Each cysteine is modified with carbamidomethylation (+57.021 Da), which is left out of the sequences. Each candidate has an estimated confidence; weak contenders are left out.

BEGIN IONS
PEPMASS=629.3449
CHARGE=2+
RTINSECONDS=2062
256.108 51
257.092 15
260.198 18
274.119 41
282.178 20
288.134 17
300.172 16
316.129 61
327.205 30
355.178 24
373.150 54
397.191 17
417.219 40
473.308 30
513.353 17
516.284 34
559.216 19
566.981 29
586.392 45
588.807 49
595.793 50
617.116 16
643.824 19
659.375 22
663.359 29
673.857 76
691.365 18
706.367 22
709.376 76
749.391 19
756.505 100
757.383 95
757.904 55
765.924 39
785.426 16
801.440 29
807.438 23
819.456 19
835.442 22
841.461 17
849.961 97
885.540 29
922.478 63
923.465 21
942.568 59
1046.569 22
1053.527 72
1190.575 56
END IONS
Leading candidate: FN[Ammonia-loss]AGEGIIGGVLK 70%; other 30%
Measured neutral mass: 1256.675 Da
Explained peaks: {"260.198": "y2", "288.134": "a3", "316.129": "b3", "327.205": "int. IGGV", "373.150": "b4", "473.308": "y5", "559.216": "b6", "586.392": "y6", "756.505": "y8", "885.540": "y9", "942.568": "y10"}

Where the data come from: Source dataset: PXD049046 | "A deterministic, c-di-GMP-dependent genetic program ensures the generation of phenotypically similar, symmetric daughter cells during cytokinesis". Material from Myxococcus xanthus was analysed. Recorded for this sample: material: cells; treatment: biotin 100 µM and cephalexin 35 µg/ml; time: 4 h; medium: 1% CTT liquid medium; extract: streptavidin enrichment of biotinylated proteins, on-bead tryptic digest. The peptides come from proteins digested with trypsin. The instrument was Orbitrap Exploris 480, and the fragmentation method was HCD.